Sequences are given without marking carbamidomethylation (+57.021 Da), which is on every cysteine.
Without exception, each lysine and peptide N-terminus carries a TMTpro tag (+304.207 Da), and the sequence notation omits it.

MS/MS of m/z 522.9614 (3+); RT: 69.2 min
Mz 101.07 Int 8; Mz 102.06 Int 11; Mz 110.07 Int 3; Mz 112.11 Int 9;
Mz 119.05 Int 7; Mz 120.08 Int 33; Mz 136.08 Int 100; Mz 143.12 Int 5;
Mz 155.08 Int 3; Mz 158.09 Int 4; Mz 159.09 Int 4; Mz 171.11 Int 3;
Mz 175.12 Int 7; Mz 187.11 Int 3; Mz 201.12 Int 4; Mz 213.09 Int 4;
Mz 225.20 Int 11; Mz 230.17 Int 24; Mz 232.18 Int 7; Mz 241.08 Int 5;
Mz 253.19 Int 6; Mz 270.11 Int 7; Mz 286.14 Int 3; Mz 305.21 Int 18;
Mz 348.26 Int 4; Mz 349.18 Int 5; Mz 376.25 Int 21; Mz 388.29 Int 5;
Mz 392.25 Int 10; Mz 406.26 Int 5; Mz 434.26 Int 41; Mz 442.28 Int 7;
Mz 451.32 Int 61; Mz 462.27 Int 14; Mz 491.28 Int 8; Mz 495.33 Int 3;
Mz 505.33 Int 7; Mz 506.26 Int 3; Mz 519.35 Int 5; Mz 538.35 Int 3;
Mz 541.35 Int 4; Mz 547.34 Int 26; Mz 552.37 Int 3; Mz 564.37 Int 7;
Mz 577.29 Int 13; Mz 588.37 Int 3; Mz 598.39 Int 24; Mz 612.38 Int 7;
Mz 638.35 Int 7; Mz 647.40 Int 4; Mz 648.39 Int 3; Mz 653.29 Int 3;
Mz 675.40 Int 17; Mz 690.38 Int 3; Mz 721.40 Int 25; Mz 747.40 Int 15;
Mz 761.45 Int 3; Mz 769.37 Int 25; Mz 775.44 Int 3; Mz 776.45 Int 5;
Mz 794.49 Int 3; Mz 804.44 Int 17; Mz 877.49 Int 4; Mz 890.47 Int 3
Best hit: SLTDVGLDLSSR (99%)
Modified residues: only the fixed ones | Molecular formula: C60[13C]7H116N16[15N]2O24 | Bond coverage: 9 of 11 | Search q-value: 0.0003 | Order not fixed by the main ion series: T3-D4
Peak labels:
  158.09 y1-NH3
  175.12 y1
  305.21 cleaved tag
  349.18 y3
  392.25 b1
  462.27 y4
  505.33 b2
  577.29 y5
  588.37 b3-H2O
  690.38 y6
  721.40 b4
  747.40 y7
  877.49 b6

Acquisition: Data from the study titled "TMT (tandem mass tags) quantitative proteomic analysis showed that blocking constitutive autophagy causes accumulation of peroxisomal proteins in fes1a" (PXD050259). Sample: Arabidopsis thaliana. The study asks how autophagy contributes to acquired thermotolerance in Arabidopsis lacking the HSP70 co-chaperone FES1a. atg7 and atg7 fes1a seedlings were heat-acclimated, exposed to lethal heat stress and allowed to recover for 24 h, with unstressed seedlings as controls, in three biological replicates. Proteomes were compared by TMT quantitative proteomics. Sample conditions: material: seedlings; medium: MS solid medium. The digest was prepared with trypsin. For these measurements the instrument was Q Exactive HF and fragmentation was done by HCD.